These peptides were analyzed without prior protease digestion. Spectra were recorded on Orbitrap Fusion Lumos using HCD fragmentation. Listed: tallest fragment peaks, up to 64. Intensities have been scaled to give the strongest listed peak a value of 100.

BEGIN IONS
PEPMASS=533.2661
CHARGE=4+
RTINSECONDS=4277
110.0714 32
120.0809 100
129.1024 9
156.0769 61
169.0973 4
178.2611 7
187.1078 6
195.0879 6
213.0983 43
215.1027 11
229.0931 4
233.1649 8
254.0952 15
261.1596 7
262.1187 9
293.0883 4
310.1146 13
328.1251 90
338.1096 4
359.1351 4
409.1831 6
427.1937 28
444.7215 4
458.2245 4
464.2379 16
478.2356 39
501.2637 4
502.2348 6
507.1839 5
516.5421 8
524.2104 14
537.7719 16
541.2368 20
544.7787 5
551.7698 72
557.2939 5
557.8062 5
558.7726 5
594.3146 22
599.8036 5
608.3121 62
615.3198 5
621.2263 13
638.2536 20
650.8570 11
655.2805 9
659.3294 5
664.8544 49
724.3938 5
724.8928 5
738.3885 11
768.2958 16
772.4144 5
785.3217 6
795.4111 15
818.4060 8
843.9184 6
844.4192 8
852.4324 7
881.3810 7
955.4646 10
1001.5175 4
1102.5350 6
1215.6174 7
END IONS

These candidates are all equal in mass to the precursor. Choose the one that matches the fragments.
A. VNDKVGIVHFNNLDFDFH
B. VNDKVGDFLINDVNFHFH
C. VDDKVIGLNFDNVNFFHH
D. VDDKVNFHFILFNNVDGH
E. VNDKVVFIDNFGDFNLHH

D (VDDKVNFHFILFNNVDGH). b and y ion matches: 1 for A, 3 for B, 4 for C, 20 for D and 1 for E.

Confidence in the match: almost certain
Peaks accounted for:
156.0769 → y1
213.0983 → y2
328.1251 → y3
427.1937 → y4
541.2368 → y5
655.2805 → y6
215.1027 → b2
458.2245 → b4
557.2939 → b5
818.4060 → b7
955.4646 → b8
478.2356 → b8^2
1102.5350 → b9
551.7698 → b9^2
1215.6174 → b10
608.3121 → b10^2
664.8544 → b11^2
738.3885 → b12^2
795.4111 → b13^2
852.4324 → b14^2
195.0879 → y2-H2O
310.1146 → y3-H2O
409.1831 → y4-H2O
524.2104 → y5-NH3
262.1187 → y5-H2O^2
638.2536 → y6-NH3
785.3217 → y7-NH3
599.8036 → b10-NH3^2
843.9184 → b14-NH3^2
187.1078 → a2
229.0931 → internal NN
233.1649 → internal FI-CO
261.1596 → internal FI
110.0714 → immonium H
120.0809 → immonium F
844.4192 → b14-NH3^2 M+1